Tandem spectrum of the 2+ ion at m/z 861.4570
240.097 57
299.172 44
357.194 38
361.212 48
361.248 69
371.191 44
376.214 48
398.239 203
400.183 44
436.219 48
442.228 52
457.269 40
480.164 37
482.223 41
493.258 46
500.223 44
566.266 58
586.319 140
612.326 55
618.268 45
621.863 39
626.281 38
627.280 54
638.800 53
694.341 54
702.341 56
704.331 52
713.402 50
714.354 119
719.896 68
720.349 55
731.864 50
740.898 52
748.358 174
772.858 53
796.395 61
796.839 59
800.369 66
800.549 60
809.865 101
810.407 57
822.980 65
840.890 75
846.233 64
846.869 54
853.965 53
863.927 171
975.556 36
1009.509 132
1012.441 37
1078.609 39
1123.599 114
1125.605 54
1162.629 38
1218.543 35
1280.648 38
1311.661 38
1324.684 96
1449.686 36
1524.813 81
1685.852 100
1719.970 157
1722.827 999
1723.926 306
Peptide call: AQVVSNLK[+86.0368]GISMSSSK
Posterior probability: 35%
Not ruled out: AQVVSNLKGISMSSSK[+86.0368] - 5%
Measured neutral mass: 1720.899 Da
Explained peaks for the leading candidate: 299.172 [b_3], 398.239 [b_4], 626.281 [y_6], 796.395 [y_8], 1078.609 [b_10-H2O], 1123.599 [y_10], 1324.684 [y_12]

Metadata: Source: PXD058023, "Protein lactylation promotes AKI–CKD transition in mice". The sample analysed here came from Mus musculus. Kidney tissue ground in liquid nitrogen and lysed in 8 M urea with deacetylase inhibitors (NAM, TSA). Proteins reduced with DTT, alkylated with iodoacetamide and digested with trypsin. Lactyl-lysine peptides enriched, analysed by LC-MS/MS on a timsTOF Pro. Recorded for this sample: material: kidney. Digestion of the proteins employed trypsin. Mass spectrometer: timsTOF Pro. Peaks come from MaxQuant's processed lists, in which most multiply charged fragments are given as 1+.